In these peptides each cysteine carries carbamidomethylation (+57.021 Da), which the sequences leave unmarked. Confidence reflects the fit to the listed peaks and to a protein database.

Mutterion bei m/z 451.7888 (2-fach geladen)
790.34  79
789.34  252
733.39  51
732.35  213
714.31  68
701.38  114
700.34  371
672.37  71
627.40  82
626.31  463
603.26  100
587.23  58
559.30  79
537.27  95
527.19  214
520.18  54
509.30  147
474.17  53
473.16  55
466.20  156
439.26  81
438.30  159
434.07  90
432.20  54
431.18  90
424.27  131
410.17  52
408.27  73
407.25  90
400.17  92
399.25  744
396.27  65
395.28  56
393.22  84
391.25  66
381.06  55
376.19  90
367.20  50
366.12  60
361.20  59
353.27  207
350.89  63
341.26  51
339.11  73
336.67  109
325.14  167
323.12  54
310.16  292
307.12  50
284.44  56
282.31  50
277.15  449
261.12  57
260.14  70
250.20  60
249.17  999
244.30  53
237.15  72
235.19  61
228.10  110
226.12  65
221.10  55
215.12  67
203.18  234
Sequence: IYVKPVLA
ID confidence: high
Modified residues: none
Elemental formula: C45H75N9O10
Error: -0.7 ppm
Intensity explained: 49%
Bond coverage: 5 of 7
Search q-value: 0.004
Protein's organism: Bacillus subtilis
Cleavage: one end was not made by the enzyme
Residues the ladder does not order: P5-V6, L7-A8
What each peak is: 249.17 (a2); 399.25 (y4); 626.31 (y6); 277.15 (b2); 700.34 (b6); 789.34 (y7); 203.18 (y2); 527.19 (y5); 701.38 (b6 isotope); 400.17 (y4 isotope); 376.19 (b3); 627.40 (y6 isotope); 790.34 (y7 isotope)

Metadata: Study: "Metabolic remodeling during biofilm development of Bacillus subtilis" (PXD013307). The sample was obtained from Bacillus subtilis subsp. subtilis NCIB 3610 = ATCC 6051 = DSM 10. Experimental condition: strain: NCIB 3610; material: pellicle biofilm cells; time: 28 h. The peptides come from proteins digested with trypsin. The method of fragmentation was HCD. Fragment m/z values are accurate only to about 0.5.